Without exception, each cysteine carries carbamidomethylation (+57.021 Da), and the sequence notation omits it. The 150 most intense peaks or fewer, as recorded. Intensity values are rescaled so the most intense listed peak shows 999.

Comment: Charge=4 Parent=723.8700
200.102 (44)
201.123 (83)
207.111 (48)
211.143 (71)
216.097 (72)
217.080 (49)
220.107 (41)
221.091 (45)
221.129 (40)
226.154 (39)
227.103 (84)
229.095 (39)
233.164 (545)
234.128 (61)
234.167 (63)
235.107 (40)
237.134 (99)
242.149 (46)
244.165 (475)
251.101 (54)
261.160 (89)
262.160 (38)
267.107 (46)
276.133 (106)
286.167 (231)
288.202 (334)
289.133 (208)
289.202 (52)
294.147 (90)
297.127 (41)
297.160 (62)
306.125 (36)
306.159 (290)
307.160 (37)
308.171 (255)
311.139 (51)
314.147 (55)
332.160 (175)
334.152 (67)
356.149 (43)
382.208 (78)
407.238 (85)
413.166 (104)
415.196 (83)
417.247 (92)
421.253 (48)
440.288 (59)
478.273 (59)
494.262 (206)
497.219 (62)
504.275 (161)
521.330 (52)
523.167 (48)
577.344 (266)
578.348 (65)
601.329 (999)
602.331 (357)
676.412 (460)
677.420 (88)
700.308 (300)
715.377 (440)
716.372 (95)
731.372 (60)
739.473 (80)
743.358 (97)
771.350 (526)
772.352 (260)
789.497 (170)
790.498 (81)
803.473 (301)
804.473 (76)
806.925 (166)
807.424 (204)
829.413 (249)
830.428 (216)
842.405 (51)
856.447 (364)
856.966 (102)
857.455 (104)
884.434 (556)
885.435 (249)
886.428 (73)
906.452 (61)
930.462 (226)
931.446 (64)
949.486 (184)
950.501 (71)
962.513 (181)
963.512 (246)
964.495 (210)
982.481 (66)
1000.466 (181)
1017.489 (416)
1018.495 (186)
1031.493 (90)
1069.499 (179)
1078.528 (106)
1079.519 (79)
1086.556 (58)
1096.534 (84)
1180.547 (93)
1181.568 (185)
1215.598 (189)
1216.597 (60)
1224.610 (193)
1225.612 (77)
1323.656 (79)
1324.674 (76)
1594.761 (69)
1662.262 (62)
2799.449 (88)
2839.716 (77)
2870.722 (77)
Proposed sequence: FIKPLSNAYHELAQVYSTNNPSELR at M+1
Confidence: favoured, 65%
Other candidates: FIKPLSNAYHELAQ[Deamidated]VYSTNNPSELR, outside chance, 15%; FIKPLSN[Deamidated]AYHELAQVYSTNNPSELR, outside chance, 10%
Source protein: COP9 signalosome complex subunit 3 (COPS3, Q9UNS2); Residues: 252-276; Neutral mass: 2891.451 Da (M+1 peak)
Fragment assignments (top candidate): 233.164 is a2; 234.167 is a2 M+1; 261.160 is b2; 288.202 is y2; 417.247 is y3; 504.275 is y4; 601.329 is y5; 602.331 is y5 M+1; 715.377 is y6; 806.925 is b14++; 807.424 is b14++ M+1; 829.413 is y7; 856.447 is b15++; 906.452 is b24+++; 930.462 is y8; 964.495 is prec+++; 1000.466 is y9-NH3; 1017.489 is y9; 1018.495 is y9 M+1; 1180.547 is y10

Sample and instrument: Derived from Homo sapiens. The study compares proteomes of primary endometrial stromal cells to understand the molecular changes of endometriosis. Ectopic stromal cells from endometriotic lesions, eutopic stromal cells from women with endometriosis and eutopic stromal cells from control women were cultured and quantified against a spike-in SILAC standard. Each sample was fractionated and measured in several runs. Sample details: material: eutopic endometrial stromal cells; method: SILAC spike-in standard, Q Exactive LC-MS/MS. The digestion used trypsin. Fragmentation type: HCD.